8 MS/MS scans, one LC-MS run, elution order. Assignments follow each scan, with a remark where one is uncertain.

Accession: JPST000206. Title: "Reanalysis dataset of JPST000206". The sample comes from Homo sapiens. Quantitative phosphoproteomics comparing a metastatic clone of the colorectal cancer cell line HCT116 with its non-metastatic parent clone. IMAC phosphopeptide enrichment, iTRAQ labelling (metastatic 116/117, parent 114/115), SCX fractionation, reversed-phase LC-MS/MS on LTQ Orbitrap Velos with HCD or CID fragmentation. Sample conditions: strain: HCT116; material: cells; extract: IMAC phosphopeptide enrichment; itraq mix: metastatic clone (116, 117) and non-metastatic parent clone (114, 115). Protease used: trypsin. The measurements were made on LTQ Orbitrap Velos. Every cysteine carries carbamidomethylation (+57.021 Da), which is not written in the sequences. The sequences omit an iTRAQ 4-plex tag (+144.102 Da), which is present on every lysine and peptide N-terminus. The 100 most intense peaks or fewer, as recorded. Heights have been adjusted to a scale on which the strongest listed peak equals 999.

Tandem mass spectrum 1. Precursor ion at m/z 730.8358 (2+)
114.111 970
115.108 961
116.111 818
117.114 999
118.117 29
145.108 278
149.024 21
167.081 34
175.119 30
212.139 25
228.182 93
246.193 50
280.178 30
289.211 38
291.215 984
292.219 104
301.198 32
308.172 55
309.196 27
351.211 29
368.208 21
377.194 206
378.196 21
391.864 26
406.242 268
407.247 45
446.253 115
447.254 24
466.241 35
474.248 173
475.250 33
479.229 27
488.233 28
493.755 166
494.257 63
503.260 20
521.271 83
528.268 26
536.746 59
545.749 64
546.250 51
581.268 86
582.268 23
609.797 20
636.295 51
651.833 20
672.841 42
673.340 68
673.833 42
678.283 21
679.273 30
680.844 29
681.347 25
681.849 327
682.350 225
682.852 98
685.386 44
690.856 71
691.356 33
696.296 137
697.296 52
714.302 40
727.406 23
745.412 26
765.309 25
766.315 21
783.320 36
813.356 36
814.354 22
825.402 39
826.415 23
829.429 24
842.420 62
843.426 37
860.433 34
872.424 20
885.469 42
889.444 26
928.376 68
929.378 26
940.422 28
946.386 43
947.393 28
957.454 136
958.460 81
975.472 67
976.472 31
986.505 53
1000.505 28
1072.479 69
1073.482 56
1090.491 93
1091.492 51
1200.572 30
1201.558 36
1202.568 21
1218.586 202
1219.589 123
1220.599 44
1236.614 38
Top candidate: YS(+79.97)PPRDDDK (0.99)
Mods: phosphorylation on S2 | Theoretical neutral mass: 1459.6588 Da
Identified fragments:
117.114: reporter
291.215: y1
114.111: reporter
115.108: reporter
116.111: reporter
681.849: precursor-H3PO4++
145.108: cleaved tag
406.242: y2
682.350: precursor-H3PO4++ isotope
377.194: b2-H3PO4
474.248: b3-H3PO4
493.755: y7++
696.296: int(PPRDDD)
957.454: b7-H3PO4
292.219: y1 isotope
682.852: precursor-H3PO4++ 2nd isotope
581.268: int(PPRDD)
521.271: y3
958.460: b7-H3PO4 isotope
1072.479: b8-H3PO4
494.257: y7++ isotope
842.420: b6-H3PO4
536.746: b8-H3PO4++
1073.482: b8-H3PO4 isotope
308.172: b1
986.505: y7
697.296: int(PPRDDD) isotope
636.295: y4
407.247: y2 isotope
843.426: b6-H3PO4 isotope
466.241: int(PPRD)
475.250: b3-H3PO4 isotope
280.178: a1
118.117: reporter isotope
351.211: int(PPR)
940.422: b6
479.229: b7-H3PO4++
528.268: y8-H3PO4++
889.444: y6
727.406: b5-H3PO4
582.268: int(PPRDD) isotope
378.196: b2-H3PO4 isotope
503.260: y3-H2O
872.424: y6-NH3

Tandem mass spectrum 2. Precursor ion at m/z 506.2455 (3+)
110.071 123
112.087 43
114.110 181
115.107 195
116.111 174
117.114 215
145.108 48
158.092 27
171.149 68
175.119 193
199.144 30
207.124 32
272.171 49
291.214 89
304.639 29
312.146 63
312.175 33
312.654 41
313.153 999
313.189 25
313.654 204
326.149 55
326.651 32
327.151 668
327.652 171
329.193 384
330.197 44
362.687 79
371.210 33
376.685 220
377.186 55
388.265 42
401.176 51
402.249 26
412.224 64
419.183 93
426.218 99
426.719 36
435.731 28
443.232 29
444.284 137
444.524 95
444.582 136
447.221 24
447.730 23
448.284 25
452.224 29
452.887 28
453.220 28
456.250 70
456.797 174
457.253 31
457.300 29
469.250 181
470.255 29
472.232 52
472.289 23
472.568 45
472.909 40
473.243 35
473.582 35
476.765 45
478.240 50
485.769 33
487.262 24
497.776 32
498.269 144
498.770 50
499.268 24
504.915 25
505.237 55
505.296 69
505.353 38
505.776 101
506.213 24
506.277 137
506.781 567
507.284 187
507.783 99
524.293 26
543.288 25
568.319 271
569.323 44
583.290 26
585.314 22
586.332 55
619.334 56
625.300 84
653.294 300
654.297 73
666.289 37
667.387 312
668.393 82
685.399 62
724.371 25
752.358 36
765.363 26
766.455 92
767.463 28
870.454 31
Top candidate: NCPHVVVGT(+79.97)PGR (0.99)
Mods: phosphorylation on T9 | Theoretical neutral mass: 1515.7139 Da | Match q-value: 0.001
Identified fragments:
327.151: b4++
329.193: y3
667.387: y7-H3PO4
653.294: b4
568.319: y6-H3PO4
376.685: b5++
117.114: reporter
115.107: reporter
175.119: y1
469.250: y5-H3PO4
114.110: reporter
116.111: reporter
327.652: b4++ isotope
110.071: imm H
426.218: b6++
419.183: b2
766.455: y8-H3PO4
625.300: a4
668.393: y7-H3PO4 isotope
654.297: b4 isotope
171.149: int(VV-CO)
377.186: b5++ isotope
401.176: b2-H2O
145.108: cleaved tag
330.197: y3 isotope
569.323: y6-H3PO4 isotope
112.087: imm R-NH3
752.358: b5
426.719: b6++ isotope
473.582: precursor-H3PO4+++
199.144: int(VV)
470.255: y5-H3PO4 isotope
767.463: y8-H3PO4 isotope
158.092: y1-NH3
765.363: y7
724.371: a5

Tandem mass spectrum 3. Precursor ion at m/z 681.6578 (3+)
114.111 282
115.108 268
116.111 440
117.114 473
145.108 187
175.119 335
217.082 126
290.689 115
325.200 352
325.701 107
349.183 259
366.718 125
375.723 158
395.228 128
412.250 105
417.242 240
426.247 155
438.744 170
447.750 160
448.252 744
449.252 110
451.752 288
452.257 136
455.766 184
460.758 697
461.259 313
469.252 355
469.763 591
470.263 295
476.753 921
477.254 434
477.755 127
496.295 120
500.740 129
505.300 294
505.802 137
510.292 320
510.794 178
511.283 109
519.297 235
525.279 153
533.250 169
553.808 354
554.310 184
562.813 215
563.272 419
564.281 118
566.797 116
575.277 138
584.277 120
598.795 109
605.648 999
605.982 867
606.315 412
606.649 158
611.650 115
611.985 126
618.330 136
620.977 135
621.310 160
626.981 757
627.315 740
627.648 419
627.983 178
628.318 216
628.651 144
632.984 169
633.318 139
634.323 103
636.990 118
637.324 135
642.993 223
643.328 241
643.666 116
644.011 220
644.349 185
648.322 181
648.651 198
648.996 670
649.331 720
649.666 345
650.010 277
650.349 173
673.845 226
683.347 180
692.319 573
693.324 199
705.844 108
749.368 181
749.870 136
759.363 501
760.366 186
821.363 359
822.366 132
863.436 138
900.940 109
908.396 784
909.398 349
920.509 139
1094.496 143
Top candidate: YKS(+79.97)TTSVSEEDVSSR (0.85) / YKST(+79.97)TSVSEEDVSSR (0.10)
Positional isomers that this scan does not fully resolve.
Mods: phosphorylation on S3 | Theoretical neutral mass: 2041.9449 Da | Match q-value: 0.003
Identified fragments, taking the likeliest candidate:
908.396: y8
448.252: y4
649.331: precursor-H3PO4+++ isotope
648.996: precursor-H3PO4+++
469.763: b6-H3PO4++
692.319: y6
117.114: reporter
116.111: reporter
821.363: y7
325.200: b3-H3PO4++
909.398: y8 isotope
649.666: precursor-H3PO4+++ 2nd isotope
175.119: y1
470.263: b6-H3PO4++ isotope
114.111: reporter
650.010: precursor-H3PO4+++ 3rd isotope
115.108: reporter
349.183: y3
519.297: b7-H3PO4++
562.813: b8-H3PO4++
693.324: y6 isotope
145.108: cleaved tag
749.368: b11-H3PO4++
375.723: b4-H3PO4++
426.247: b5-H3PO4++
1094.496: y10
749.870: b11-H3PO4++ isotope
822.366: y7 isotope
290.689: b2++
449.252: y4 isotope
325.701: b3-H3PO4++ isotope

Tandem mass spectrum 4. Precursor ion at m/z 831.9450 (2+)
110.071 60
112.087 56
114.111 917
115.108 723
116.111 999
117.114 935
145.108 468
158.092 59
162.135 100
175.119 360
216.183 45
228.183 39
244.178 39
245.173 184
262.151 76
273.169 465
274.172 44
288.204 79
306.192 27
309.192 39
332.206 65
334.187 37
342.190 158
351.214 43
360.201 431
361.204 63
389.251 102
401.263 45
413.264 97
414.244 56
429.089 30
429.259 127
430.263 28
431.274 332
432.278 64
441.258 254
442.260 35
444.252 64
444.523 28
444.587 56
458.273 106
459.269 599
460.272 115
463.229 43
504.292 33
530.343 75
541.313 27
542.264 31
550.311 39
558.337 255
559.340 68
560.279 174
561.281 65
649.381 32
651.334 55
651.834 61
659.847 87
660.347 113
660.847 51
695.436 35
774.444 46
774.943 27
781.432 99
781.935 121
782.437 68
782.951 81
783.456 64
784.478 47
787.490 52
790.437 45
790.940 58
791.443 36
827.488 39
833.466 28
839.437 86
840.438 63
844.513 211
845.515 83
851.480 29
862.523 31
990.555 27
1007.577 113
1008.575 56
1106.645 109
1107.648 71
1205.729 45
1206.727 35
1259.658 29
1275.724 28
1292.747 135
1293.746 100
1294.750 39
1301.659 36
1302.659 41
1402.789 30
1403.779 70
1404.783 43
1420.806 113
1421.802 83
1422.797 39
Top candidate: QSVVYGGKS(+79.97)TIR (0.85) / QSVVYGGKST(+79.97)IR (0.15)
Positional isomers that this scan does not fully resolve.
Mods: phosphorylation on S9 | Theoretical neutral mass: 1661.8746 Da | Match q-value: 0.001
Identified fragments, taking the likeliest candidate:
116.111: reporter
117.114: reporter
114.111: reporter
115.108: reporter
459.269: b3
145.108: cleaved tag
273.169: b1
360.201: b2
175.119: y1
431.274: a3
558.337: b4
441.258: b3-H2O
844.513: y7-H3PO4
245.173: a1
342.190: b2-H2O
1292.747: y11-H3PO4
460.272: b3 isotope
1007.577: y8-H3PO4
1106.645: y9-H3PO4
458.273: y4-H3PO4
389.251: y3
1293.746: y11-H3PO4 isotope
845.515: y7-H3PO4 isotope
782.951: precursor-H3PO4++
288.204: y2
530.343: a4
1107.648: y9-H3PO4 isotope
559.340: b4 isotope
332.206: a2
432.278: a3 isotope
783.456: precursor-H3PO4++ isotope
361.204: b2 isotope
158.092: y1-NH3
112.087: imm R-NH3
1008.575: y8-H3PO4 isotope
787.490: y6-H3PO4
274.172: b1 isotope
1294.750: y11-H3PO4 2nd isotope
550.311: int(YGGK)
442.260: b3-H2O isotope
504.292: y8-H3PO4++
541.313: b4-NH3

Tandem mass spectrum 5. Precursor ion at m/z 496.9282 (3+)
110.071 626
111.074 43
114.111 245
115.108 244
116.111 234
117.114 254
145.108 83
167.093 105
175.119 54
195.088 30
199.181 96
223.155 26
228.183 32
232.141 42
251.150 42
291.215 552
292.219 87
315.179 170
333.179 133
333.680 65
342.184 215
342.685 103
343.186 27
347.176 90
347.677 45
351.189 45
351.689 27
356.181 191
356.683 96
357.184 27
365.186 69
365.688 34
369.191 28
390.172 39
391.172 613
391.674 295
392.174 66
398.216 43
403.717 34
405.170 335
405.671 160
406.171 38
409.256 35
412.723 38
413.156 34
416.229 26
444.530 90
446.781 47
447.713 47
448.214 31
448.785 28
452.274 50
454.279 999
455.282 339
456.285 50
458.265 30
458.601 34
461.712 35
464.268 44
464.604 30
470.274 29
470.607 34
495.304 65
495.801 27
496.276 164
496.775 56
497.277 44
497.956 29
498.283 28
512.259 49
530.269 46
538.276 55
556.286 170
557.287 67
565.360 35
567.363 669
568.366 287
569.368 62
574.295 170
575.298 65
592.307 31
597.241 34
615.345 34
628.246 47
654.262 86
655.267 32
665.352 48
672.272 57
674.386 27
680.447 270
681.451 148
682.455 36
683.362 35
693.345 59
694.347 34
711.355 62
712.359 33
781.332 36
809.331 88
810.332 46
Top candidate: ST(+79.97)TTGHLIYK (0.60) / STT(+79.97)TGHLIYK (0.20) / STTT(+79.97)GHLIYK (0.15)
Positional isomers that this scan does not fully resolve.
Identified fragments, taking the likeliest candidate:
454.279: y2
567.363: y3
110.071: imm H
291.215: y1
455.282: y2 isotope
405.170: b6++
568.366: y3 isotope
680.447: y4
117.114: reporter
114.111: reporter
115.108: reporter
116.111: reporter
356.181: b6-H3PO4++
574.295: b5-H3PO4
315.179: b2-H3PO4
405.671: b6++ isotope
681.451: y4 isotope
167.093: int(GH-CO)
356.683: b6-H3PO4++ isotope
809.331: b6
292.219: y1 isotope
654.262: b5-H2O
145.108: cleaved tag
575.298: b5-H3PO4 isotope
711.355: b6-H3PO4
569.368: y3 2nd isotope
672.272: b5
456.285: y2 2nd isotope
810.332: b6 isotope
464.268: precursor-H3PO4+++
111.074: imm H isotope
251.150: int(HL)
232.141: b1
406.171: b6++ 2nd isotope
412.723: b7-H3PO4++
682.455: y4 2nd isotope
781.332: a6
409.256: y5++
461.712: b7++
413.156: b2
597.241: b4-H2O
712.359: b6-H3PO4 isotope
655.267: b5-H2O isotope
464.604: precursor-H3PO4+++ isotope
195.088: int(GH)
357.184: b6-H3PO4++ 2nd isotope
416.229: b3-H3PO4
223.155: int(HL-CO)

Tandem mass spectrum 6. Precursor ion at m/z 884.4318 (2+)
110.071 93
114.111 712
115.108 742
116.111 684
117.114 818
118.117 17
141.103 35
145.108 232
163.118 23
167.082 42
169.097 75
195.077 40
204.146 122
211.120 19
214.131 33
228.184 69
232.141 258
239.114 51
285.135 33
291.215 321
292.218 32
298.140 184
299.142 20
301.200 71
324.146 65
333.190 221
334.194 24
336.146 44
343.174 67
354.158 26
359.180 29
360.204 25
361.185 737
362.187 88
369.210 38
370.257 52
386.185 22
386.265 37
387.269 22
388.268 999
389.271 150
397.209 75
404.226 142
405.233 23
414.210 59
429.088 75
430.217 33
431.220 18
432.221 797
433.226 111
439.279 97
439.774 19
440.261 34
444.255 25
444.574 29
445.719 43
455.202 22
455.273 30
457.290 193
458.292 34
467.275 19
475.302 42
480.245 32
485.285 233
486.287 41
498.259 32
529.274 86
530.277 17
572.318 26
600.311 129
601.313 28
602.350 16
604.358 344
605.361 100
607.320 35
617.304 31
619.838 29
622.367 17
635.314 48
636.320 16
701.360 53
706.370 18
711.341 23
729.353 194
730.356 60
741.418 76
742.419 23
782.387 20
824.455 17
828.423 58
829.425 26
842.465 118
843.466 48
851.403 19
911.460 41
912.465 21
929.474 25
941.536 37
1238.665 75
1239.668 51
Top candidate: SEAPAEVTHFS(+79.97)PK (0.98)
Mods: phosphorylation on S11 | Theoretical neutral mass: 1766.8484 Da
Identified fragments:
388.268: y2
117.114: reporter
432.221: b3
115.108: reporter
361.185: b2
114.111: reporter
116.111: reporter
604.358: y4-H3PO4
291.215: y1
232.141: b1
145.108: cleaved tag
333.190: a2
729.353: b6
457.290: y3-H3PO4
298.140: int(EAP)
389.271: y2 isotope
404.226: a3
600.311: b5
204.146: a1
842.465: y6-H3PO4
433.226: b3 isotope
605.361: y4-H3PO4 isotope
110.071: imm H
362.187: b2 isotope
529.274: b4
741.418: y5-H3PO4
169.097: int(AP)
397.209: int(PAEV)
1238.665: y10-H3PO4
343.174: b2-H2O
730.356: b6 isotope
414.210: b3-H2O
828.423: b7
701.360: a6
370.257: y2-H2O
1239.668: y10-H3PO4 isotope
239.114: int(TH)
843.466: y6-H3PO4 isotope
635.314: int(PAEVTH)
911.460: b8-H2O
941.536: y7-H3PO4
141.103: int(AP-CO)
458.292: y3-H3PO4 isotope
285.135: int(HF)
292.218: y1 isotope
498.259: int(PAEVT)
619.838: y10-H3PO4++
601.313: b5 isotope
572.318: a5
829.425: b7 isotope
929.474: b8
334.194: a2 isotope
711.341: b6-H2O
405.233: a3 isotope
742.419: y5-H3PO4 isotope
386.185: int(THF)
912.465: b8-H2O isotope
299.142: int(EAP) isotope
211.120: int(TH-CO)
530.277: b4 isotope
118.117: reporter isotope
636.320: int(PAEVTH) isotope

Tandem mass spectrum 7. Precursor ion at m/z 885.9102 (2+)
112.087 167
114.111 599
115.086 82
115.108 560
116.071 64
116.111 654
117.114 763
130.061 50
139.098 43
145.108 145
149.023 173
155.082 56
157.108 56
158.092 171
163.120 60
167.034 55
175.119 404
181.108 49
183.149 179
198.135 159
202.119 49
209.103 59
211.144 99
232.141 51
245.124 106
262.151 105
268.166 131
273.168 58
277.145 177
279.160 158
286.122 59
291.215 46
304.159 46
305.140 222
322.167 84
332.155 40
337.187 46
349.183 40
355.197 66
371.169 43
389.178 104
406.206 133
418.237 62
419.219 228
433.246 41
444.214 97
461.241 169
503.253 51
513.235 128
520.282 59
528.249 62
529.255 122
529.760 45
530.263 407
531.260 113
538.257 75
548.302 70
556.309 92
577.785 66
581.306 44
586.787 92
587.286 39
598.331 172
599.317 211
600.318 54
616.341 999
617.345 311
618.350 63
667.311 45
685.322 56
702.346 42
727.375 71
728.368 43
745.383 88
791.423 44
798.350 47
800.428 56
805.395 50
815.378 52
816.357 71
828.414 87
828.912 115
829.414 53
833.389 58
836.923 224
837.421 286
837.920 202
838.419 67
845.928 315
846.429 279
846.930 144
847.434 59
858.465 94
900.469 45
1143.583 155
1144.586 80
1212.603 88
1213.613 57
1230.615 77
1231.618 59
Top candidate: CRS(+79.97)PGMLEPLGSSR (0.99)
Mods: phosphorylation on S3 | Theoretical neutral mass: 1769.8076 Da | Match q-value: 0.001
Identified fragments:
616.341: y6
117.114: reporter
116.111: reporter
114.111: reporter
115.108: reporter
530.263: b3-H3PO4
175.119: y1
617.345: y6 isotope
837.421: precursor-H3PO4++ isotope
836.923: precursor-H3PO4++
305.140: b1
599.317: y6-NH3
837.920: precursor-H3PO4++ 2nd isotope
183.149: int(PL-CO)
277.145: a1
598.331: y6-H2O
158.092: y1-NH3
461.241: b2
112.087: imm R-NH3
1143.583: y11
145.108: cleaved tag
406.206: y4
268.166: int(PLG)
529.255: b8-H3PO4++
531.260: b3-H3PO4 isotope
245.124: y2-NH3
262.151: y2
389.178: y4-NH3
211.144: int(PL)
444.214: b2-NH3
858.465: y8
745.383: y7
1212.603: y12-H3PO4
1144.586: y11 isotope
727.375: y7-H2O
838.419: precursor-H3PO4++ 3rd isotope
355.197: int(PLGS)
577.785: b9-H3PO4++
618.350: y6 2nd isotope
528.249: int(PGMLE)
286.122: int(PGM)
1213.613: y12-H3PO4 isotope
157.108: y1-H2O
155.082: int(PG)
600.318: y6-NH3 isotope
815.378: b6-H3PO4
529.760: b8-H3PO4++ isotope
728.368: y7-H2O isotope
433.246: a2
349.183: y3
332.155: y3-NH3

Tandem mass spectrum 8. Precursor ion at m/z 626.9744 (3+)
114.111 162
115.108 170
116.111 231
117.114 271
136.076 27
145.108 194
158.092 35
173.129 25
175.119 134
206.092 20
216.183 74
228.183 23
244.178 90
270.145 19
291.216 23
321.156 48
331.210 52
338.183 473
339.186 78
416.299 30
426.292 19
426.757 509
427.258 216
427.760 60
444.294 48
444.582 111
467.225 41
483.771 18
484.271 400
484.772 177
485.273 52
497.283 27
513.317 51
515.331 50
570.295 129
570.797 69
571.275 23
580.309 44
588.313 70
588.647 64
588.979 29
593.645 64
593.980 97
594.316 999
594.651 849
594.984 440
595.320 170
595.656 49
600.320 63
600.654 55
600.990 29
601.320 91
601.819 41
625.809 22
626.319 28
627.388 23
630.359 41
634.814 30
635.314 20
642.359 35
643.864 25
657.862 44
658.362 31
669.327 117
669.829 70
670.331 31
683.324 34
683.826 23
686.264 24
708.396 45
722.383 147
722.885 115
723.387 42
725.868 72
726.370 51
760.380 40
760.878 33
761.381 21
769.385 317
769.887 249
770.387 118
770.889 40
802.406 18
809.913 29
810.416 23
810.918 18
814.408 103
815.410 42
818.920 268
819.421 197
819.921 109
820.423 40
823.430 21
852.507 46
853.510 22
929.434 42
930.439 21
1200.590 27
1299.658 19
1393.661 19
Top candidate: VSIS(+79.97)EGDDKIEYR (0.99)
Mods: phosphorylation on S4 | Theoretical neutral mass: 1877.9016 Da | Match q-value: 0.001
Identified fragments:
594.316: precursor-H3PO4+++
594.651: precursor-H3PO4+++ isotope
426.757: y5++
338.183: y2
594.984: precursor-H3PO4+++ 2nd isotope
484.271: y6++
769.385: y12-H3PO4++
117.114: reporter
769.887: y12-H3PO4++ isotope
116.111: reporter
427.258: y5++ isotope
145.108: cleaved tag
484.772: y6++ isotope
595.320: precursor-H3PO4+++ 3rd isotope
115.108: reporter
114.111: reporter
722.383: b11-H3PO4++
175.119: y1
570.295: y8++
770.387: y12-H3PO4++ 2nd isotope
669.327: y10-H3PO4++
722.885: b11-H3PO4++ isotope
814.408: b7-H3PO4
601.320: b9-H3PO4++
244.178: b1
339.186: y2 isotope
216.183: a1
725.868: y11-H3PO4++
669.829: y10-H3PO4++ isotope
570.797: y8++ isotope
427.760: y5++ 2nd isotope
485.273: y6++ 2nd isotope
331.210: b2
513.317: b4-H3PO4
726.370: y11-H3PO4++ isotope
515.331: int(KIE)
321.156: y2-NH3
444.294: b3
852.507: y5
657.862: b10-H3PO4++
580.309: y4
815.410: b7-H3PO4 isotope
929.434: b8-H3PO4
723.387: b11-H3PO4++ 2nd isotope
630.359: int(DKIE)
601.819: b9-H3PO4++ isotope
467.225: y3
770.889: y12-H3PO4++ 3rd isotope
158.092: y1-NH3
642.359: b5-H3PO4
658.362: b10-H3PO4++ isotope
670.331: y10-H3PO4++ 2nd isotope
416.299: a3
634.814: y9++
136.076: imm Y
853.510: y5 isotope
930.439: b8-H3PO4 isotope
635.314: y9++ isotope